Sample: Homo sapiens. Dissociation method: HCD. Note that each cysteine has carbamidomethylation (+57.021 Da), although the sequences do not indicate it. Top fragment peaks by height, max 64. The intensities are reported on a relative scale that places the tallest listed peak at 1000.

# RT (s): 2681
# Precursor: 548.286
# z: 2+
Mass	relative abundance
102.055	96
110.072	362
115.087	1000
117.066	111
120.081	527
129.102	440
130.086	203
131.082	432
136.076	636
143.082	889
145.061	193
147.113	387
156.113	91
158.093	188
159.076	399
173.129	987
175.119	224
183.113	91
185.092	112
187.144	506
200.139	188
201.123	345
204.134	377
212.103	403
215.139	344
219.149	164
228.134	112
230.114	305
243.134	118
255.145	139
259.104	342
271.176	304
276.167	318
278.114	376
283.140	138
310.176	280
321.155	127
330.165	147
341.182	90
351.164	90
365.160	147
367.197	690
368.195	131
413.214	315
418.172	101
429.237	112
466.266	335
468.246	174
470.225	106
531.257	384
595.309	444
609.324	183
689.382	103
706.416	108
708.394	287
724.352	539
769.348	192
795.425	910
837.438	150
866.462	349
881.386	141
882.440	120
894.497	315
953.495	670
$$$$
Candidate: AASASLEVYGK
Confidence: secure
Calculated mass: 1094.5608 Da
Share of listed intensity explained: 60%
Cleavages seen: 9 of 10
Protein match: Ammonium transporter Rh type C (RHCG, Q9UBD6)
Location: 359-369
Order not shown by the fragments: none
Matched peaks: 102.055 (immonium E); 115.087 (a2); 129.102 (y1-H2O); 130.086 (y1-NH3); 131.082 (int(AS-CO)); 136.076 (immonium Y); 143.082 (b2); 147.113 (y1); 159.076 (int(AS)); 173.129 (int(SL-CO)); 183.113 (int(SL-H2O)); 201.123 (int(SL)); 204.134 (y2); 212.103 (b3-H2O); 215.139 (int(LE-CO)); 230.114 (b3); 243.134 (int(LE)); 283.140 (b4-H2O); 330.165 (int(SLE)); 367.197 (y3); 429.237 (int(SLEV)); 466.266 (y4); 468.246 (y9-H2O(2+)); 595.309 (y5); 708.394 (y6); 795.425 (y7); 866.462 (y8); 953.495 (y9)